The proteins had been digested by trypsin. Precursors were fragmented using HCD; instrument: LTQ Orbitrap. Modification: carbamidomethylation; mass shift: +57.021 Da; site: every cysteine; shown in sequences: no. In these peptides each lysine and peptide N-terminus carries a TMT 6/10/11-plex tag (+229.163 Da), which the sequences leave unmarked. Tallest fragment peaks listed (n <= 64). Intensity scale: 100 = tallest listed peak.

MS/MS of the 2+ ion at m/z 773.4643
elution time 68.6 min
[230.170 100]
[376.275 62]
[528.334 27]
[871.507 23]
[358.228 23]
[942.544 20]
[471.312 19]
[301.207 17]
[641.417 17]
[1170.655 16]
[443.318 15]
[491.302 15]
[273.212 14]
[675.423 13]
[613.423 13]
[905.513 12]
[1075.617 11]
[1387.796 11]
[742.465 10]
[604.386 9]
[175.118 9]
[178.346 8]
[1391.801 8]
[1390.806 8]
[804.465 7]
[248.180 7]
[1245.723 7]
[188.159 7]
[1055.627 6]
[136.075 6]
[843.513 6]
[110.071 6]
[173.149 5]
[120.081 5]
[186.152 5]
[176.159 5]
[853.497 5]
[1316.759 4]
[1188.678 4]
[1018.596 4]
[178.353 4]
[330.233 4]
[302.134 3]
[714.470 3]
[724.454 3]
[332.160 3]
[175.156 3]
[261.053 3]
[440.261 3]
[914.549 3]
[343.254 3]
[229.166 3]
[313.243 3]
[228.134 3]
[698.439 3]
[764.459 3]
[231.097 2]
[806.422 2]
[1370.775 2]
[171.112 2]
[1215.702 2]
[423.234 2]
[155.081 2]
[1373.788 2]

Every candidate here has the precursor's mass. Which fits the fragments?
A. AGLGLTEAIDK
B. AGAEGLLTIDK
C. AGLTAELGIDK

Candidate A. The b and y ions that match come to 19 for A, 9 for B and 11 for C.

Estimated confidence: 99%
Fragment assignments:
| m/z | ion |
|---|---|
| 171.112 | GL internal |
| 228.134 | GLG internal |
| 230.170 | intact tag |
| 231.097 | TE internal |
| 273.212 | a1 |
| 301.207 | b1 |
| 302.134 | TEA internal |
| 330.233 | a2 |
| 358.228 | b2 |
| 376.275 | y1 |
| 443.318 | a3 |
| 471.312 | b3 |
| 491.302 | y2 |
| 528.334 | b4 |
| 604.386 | y3 |
| 613.423 | a5 |
| 641.417 | b5 |
| 675.423 | y4 |
| 714.470 | a6 |
| 724.454 | b6-H2O |
| 742.465 | b6 |
| 764.459 | prec-H2O 2+ |
| 804.465 | y5 |
| 843.513 | a7 |
| 853.497 | b7-H2O |
| 871.507 | b7 |
| 905.513 | y6 |
| 914.549 | a8 |
| 942.544 | b8 |
| 1018.596 | y7 |
| 1055.627 | b9 |
| 1075.617 | y8 |
| 1170.655 | b10 |
| 1245.723 | y10 |